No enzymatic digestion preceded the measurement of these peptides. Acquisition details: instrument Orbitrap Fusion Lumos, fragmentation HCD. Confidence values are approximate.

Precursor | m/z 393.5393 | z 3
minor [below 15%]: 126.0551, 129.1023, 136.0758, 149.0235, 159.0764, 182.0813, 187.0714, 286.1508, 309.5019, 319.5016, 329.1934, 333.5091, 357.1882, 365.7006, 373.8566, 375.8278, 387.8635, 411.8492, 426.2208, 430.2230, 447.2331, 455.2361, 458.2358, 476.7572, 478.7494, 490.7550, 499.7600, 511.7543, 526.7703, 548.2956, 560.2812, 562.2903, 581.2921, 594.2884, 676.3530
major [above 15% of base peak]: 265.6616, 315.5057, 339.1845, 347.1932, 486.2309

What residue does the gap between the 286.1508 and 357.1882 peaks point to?
Difference 71.0374, in line with alanine (A) (residue mass 71.0371).

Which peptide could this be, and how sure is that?
REAEQRRAY (0.99)

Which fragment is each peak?
immonium Y = 136.0758, y1+ = 182.0813, b2+ = 286.1508, a3+ = 329.1934, y5++ = 347.1932, b3+ = 357.1882, parent-NH3+++ = 387.8635, y7++ = 447.2331, b7-NH3++ = 455.2361, a4+ = 458.2358, b4+ = 486.2309, b8-NH3++ = 490.7550, y8++ = 511.7543, y4-NH3+ = 548.2956, y5-NH3+ = 676.3530